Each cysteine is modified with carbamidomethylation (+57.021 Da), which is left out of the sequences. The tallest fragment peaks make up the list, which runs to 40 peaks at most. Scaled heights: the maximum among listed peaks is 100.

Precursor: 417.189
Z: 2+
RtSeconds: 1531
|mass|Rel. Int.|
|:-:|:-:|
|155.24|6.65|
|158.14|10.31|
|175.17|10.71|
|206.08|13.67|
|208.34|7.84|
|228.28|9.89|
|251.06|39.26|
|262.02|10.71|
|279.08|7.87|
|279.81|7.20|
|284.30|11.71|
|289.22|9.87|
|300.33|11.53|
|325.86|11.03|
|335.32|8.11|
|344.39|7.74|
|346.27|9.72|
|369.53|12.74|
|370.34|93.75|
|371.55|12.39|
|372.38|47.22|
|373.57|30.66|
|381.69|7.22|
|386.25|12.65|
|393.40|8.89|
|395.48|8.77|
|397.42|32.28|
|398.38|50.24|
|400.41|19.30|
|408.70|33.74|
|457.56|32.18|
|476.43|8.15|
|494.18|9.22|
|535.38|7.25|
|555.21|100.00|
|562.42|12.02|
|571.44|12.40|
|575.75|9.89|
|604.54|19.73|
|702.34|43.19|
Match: MFGYMGK
Conf.: moderate
Alternatives: -
Neutral mass: 832.363 Da
Ion assignments:
251.06 a2
279.08 b2
335.32 y3
555.21 y5
702.34 y6

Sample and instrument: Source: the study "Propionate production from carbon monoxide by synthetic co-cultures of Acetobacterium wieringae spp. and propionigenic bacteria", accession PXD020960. Species listed for the study: Acetobacterium wieringae and Anaerotignum neopropionicum DSM 3847. Conditions of this sample: strain: Acetobacterium wieringae strain JM + Anaerotignum neopropionicum DSM 3847; material: cell pellet; treatment: carbon monoxide with 20 mM acetate; medium: basal medium with 1 mM formate, 0.1 g/L yeast extract, 20 mM acetate, CO/N2/CO2 (50:30:20) headspace; time: day 4; extract: SDS lysate, in-gel trypsin digest; fraction: gel slice 1. Protein digestion was performed with trypsin. Instrument: LTQ Orbitrap (fragmentation by CID). Low-resolution MS/MS; allow 0.5 m/z on fragment masses.